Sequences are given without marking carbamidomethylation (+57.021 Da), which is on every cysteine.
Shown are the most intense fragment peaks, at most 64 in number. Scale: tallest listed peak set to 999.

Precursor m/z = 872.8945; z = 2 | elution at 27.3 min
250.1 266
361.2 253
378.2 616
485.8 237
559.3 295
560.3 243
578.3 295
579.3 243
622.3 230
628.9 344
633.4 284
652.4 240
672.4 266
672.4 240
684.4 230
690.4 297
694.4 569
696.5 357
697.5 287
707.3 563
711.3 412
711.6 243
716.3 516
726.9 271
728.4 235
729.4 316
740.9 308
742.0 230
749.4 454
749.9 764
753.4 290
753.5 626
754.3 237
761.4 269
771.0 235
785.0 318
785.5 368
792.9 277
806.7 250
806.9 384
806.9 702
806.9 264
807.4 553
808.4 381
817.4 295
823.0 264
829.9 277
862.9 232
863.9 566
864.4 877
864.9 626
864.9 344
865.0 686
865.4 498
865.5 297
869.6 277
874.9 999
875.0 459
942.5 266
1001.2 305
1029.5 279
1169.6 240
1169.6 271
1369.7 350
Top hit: DELAGGPGGGAGGPGGGLYGE
Confidence: 0.30
Not ruled out: none
Precursor neutral mass: 1743.774 Da
Annotation: 652.4 (y7); 749.4 (y8); 622.3 (b7-H2O); 863.9 (p-H2O^2)

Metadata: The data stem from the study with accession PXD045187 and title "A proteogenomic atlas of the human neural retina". The specimen is from Homo sapiens. Sample conditions: material: neural retina; clinical group: healthy (no visual impairment). The sample was digested using chymotrypsin. The instrument in this experiment was timsTOF Pro 2. Fragments were measured at unit resolution, so match them within 0.5 m/z.